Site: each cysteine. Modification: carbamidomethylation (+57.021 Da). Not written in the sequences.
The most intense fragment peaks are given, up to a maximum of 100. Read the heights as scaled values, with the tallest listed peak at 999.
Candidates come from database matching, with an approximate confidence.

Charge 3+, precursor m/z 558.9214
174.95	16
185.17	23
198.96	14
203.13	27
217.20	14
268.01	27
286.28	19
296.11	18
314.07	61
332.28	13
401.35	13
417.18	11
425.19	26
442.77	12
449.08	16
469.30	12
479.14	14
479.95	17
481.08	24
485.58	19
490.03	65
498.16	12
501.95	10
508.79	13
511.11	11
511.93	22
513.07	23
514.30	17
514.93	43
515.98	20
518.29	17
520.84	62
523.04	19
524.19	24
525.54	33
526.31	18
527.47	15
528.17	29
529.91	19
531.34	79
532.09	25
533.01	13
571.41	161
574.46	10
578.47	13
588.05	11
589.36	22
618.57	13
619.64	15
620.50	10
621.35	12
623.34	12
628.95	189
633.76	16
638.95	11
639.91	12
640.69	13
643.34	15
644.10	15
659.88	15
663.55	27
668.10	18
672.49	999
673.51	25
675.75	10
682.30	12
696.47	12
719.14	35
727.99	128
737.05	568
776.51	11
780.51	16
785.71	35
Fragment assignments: {"425.19": "y7^2", "490.03": "y8^2", "571.41": "y9^2", "628.95": "y10^2", "672.49": "y11^2", "737.05": "y12^2", "203.13": "b2", "727.99": "y12-H2O^2", "314.07": "b3-H2O"}
Plausible peptides:
  DSESDYEQFKKEGL (99%)
Formula: C72H107N17O29
Precursor mass error: +0.2 ppm
Explained intensity: 65%
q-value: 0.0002
From protein: Phosphoribosylformylglycinamidine synthase (ade3, O14228)
Protein positions: 1228-1241
Precursor neutral mass: 1673.742 Da
Order not shown by the fragments: D1-S2, Q8-L14

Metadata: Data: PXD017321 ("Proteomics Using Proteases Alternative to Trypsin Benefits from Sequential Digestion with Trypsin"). Sample: Schizosaccharomyces pombe OY26. Recorded for this sample: strain: oy26; material: whole cell lysate; extract: in-gel digest with AspN. Proteolysis: Asp-N. The peptide ions were fragmented by CID; the mass spectrometer was LTQ Orbitrap Elite. MS2 resolution: low (0.5 m/z tolerance).